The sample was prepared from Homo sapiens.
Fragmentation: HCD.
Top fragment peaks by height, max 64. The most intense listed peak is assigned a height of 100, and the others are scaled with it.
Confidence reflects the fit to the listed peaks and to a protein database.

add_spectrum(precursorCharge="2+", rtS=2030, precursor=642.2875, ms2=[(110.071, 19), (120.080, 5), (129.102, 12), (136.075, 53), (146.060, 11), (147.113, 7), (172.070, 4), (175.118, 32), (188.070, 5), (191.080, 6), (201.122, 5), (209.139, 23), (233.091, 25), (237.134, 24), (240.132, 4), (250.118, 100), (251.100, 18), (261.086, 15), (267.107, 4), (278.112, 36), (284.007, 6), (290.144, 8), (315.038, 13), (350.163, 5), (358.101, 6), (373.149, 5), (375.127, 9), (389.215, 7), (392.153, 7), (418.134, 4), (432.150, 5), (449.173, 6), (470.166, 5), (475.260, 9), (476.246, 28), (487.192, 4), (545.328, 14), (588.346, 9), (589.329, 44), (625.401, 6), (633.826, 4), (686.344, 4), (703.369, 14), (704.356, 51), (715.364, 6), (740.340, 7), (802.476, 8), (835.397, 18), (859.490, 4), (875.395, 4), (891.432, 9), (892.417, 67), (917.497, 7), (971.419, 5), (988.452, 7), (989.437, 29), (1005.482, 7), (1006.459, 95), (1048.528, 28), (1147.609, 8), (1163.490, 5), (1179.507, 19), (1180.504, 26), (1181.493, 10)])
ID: NYNGMDLSVN(+0.98)R
How sure: 99%
Other candidates: none in contention
Mods: deamidation on N10; Elemental formula: C52H82N16O20S; Explained intensity: 60%; Protein: Homeobox protein Hox-B5 (HOXB5, P09067); Location: 48-58; Organism: Homo sapiens
Assigned peaks: a2+ at 250.118, y9+ at 1006.459, y8+ at 892.417, imm Y at 136.075, y6+ at 704.356, y5+ at 589.329, b2+ at 278.112, y1+ at 175.118, y9-NH3+ at 989.437, y4+ at 476.246, y7+ at 835.397, b2-NH3+ at 261.086, b3-NH3+ at 375.127, y2+ at 290.144, y3+ at 389.215, b3+ at 392.153, y9-H2O+ at 988.452, b4+ at 449.173, LS internal at 201.122, b4-NH3+ at 432.150, y6-H2O+ at 686.344, NG internal at 172.070, y8-NH3+ at 875.395